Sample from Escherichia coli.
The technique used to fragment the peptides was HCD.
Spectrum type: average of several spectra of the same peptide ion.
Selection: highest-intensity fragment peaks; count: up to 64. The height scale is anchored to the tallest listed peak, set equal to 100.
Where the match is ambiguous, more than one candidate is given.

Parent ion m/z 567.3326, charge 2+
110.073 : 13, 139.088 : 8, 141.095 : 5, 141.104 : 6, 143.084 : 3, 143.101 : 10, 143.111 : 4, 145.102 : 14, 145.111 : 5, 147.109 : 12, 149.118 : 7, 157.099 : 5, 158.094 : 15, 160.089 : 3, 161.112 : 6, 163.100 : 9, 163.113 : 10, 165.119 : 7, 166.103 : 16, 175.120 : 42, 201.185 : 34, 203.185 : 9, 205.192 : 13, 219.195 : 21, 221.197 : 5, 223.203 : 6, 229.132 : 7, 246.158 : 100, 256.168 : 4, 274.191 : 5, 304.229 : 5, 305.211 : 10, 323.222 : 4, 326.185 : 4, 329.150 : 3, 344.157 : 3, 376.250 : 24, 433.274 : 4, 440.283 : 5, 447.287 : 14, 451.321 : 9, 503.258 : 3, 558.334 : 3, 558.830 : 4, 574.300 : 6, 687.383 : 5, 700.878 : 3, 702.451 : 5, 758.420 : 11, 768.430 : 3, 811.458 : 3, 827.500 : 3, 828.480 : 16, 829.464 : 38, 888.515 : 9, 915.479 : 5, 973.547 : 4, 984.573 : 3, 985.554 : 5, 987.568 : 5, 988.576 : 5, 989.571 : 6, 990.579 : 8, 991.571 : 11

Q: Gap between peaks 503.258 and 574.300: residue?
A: A gap of 71.042 fits alanine (A), residue mass 71.037.

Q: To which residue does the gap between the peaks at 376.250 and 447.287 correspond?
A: The observed gap, 71.037, agrees with the residue mass of alanine (A), 71.037.

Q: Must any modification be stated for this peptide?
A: Yes. On the peptide: an iTRAQ 8-plex tag on the N-terminus.

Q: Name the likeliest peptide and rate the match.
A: [iTRAQ8plex]-AALAAADAR (confident, 99%)

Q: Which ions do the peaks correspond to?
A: {"175.120": "y1", "246.158": "y2", "503.258": "y5", "574.300": "y6", "687.383": "y7", "758.420": "y8", "376.250": "b1", "447.287": "b2", "702.451": "b5", "888.515": "b7", "158.094": "y1-NH3", "229.132": "y2-NH3", "344.157": "y3-NH3", "558.334": "p-H2O^2", "558.830": "p-NH3^2", "256.168": "int(ALA)", "329.150": "int(AAAD)", "305.211": "cleaved tag"}

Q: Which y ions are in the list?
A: y1, y2, y5, y6, y7 and y8.

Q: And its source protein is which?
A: Bifunctional aldehyde-alcohol dehydrogenase AdhE (adhE, P0A9Q7), residues 38 to 46.

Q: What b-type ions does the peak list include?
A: b1, b2, b5 and b7.

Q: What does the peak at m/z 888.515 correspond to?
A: The annotation at m/z 888.515 is b7, which stands for the first 7 residues (AALAAAD), charge 1+.